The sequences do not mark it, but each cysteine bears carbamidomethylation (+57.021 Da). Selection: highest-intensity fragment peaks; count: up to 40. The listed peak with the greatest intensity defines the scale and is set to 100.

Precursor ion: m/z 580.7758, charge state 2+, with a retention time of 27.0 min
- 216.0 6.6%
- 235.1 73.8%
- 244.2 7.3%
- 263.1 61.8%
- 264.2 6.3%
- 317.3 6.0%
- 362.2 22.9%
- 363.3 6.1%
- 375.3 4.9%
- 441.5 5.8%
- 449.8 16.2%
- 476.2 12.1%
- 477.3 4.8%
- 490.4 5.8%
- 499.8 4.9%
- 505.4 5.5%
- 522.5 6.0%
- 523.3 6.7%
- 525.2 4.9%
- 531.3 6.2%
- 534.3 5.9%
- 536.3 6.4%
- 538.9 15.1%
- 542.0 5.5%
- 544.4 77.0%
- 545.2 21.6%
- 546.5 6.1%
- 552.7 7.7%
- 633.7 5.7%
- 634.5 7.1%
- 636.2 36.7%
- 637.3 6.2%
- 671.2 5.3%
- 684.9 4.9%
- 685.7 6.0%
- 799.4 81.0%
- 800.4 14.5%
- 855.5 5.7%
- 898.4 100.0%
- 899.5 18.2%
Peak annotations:
375.3	y3
476.2	y4
636.2	y5
799.4	y6
898.4	y7
449.8	y7++
531.3	y8++
263.1	b2
362.2	b3
525.2	b4
244.2	y2-NH3
235.1	a2
363.3	b3 isotope
477.3	y4 isotope
637.3	y5 isotope
800.4	y6 isotope
899.5	y7 isotope
Call: VYVYCTNNK
Certainty: 99%
Elemental formula: C51H77N13O16S
Calculated monoisotopic mass: 1159.5332 Da
Precursor mass error: +3.3 ppm
Share of listed intensity explained: 67%
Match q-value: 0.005
Precursor neutral mass: 1159.537 Da

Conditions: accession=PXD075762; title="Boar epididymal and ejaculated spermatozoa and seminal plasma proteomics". The sample analysed here came from Sus scrofa domesticus. The proteins had been digested by trypsin. Acquisition details: instrument LTQ Orbitrap Velos, fragmentation CID. Low-resolution MS/MS; allow 0.5 m/z on fragment masses.